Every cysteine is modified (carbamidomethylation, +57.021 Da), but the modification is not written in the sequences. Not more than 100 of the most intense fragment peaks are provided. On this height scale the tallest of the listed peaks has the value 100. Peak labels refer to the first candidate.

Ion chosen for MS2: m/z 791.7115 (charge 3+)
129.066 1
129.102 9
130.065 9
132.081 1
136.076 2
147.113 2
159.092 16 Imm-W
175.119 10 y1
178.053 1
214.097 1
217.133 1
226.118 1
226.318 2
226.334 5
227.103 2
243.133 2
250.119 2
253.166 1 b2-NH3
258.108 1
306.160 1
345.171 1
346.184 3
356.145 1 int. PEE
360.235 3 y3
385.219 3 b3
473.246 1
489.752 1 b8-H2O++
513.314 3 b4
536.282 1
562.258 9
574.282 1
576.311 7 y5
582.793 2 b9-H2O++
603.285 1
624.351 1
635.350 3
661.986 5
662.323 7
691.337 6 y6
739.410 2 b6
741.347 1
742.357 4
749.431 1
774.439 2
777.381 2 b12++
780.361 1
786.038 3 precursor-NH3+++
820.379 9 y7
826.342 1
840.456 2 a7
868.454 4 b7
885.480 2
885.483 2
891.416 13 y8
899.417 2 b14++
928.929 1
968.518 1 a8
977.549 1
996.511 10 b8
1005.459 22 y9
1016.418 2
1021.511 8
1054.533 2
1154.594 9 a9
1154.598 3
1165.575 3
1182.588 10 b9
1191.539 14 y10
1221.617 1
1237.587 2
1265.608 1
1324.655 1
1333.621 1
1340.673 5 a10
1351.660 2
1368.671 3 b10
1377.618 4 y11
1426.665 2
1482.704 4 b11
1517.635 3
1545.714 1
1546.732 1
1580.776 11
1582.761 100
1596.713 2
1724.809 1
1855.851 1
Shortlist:
* IRDKPEEQWWNAEDSEGKR (almost certain)
Modifications: none
Monoisotopic mass: 2372.1145 Da
Precursor mass error: -0.8 ppm
Explained intensity: 42%
Protein match: Adapter molecule crk (Crk, Q63768)
Position in protein: 161-179
Observed mass: 2372.113 Da

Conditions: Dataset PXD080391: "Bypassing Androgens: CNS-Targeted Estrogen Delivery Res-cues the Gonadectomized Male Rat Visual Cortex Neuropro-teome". Sample source (organism): Rattus norvegicus. Protease: trypsin. Measurements were performed with Orbitrap Exploris 480 as the instrument.